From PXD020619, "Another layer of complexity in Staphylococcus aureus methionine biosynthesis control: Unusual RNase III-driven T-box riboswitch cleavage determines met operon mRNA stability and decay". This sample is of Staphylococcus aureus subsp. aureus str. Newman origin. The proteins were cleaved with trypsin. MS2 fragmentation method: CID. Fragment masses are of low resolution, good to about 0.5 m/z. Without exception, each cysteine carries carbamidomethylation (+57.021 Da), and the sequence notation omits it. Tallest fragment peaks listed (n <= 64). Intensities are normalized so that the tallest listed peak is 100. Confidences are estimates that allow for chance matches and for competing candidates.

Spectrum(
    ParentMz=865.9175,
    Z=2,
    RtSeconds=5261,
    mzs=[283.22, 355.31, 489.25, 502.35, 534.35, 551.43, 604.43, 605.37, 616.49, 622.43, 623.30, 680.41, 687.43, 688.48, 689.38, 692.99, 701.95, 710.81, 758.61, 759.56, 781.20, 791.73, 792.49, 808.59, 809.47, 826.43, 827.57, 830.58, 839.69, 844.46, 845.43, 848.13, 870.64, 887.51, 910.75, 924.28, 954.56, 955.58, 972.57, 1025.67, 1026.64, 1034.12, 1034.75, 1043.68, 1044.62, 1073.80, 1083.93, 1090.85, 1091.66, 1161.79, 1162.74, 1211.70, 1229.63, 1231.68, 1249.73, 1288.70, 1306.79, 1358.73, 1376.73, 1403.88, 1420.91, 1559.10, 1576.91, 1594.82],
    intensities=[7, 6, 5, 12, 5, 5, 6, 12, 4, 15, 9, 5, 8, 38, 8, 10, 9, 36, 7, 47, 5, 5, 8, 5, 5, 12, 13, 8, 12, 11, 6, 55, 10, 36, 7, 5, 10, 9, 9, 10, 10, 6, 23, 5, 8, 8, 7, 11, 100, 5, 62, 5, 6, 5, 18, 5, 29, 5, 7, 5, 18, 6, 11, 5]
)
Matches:
  FYNGSAGFQAGEFTVK(+8), 0.99
Modifications: a heavy SILAC label on K16
Calculated mass: 1729.8191 Da
Share of listed intensity explained: 72%
Cleavages seen: 13 of 15
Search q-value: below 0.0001
From protein: Uncharacterized protein (NWMN_0272, A0A0H3K6Q0)
Position in protein: 18-33
Species: Staphylococcus aureus
Residues whose order the peaks leave open: G11-E12, T14-V15
Marked peaks:
283.22: a_2
355.31: y_3
502.35: y_4
551.43: b_5-H2O
616.49: y_12-H2O++
622.43: b_6-H2O
680.41: b_7-NH3
688.48: y_6
689.38: y_6 isotope
701.95: y_14-H2O++
710.81: y_14++
759.56: y_7
792.49: y_15++
826.43: b_8-H2O
844.46: b_8
845.43: b_8 isotope
870.64: y_8-NH3
887.51: y_8
954.56: b_9-H2O
972.57: b_9
1025.67: b_10-H2O
1026.64: b_10-NH3
1034.75: y_9
1043.68: b_10
1073.80: y_10-H2O
1091.66: y_10
1162.74: y_11
1211.70: b_12-H2O
1229.63: b_12
1231.68: y_12-H2O
1249.73: y_12
1288.70: y_13-H2O
1306.79: y_13
1358.73: b_13-H2O
1376.73: b_13
1403.88: y_14-NH3
1420.91: y_14
1576.91: b_15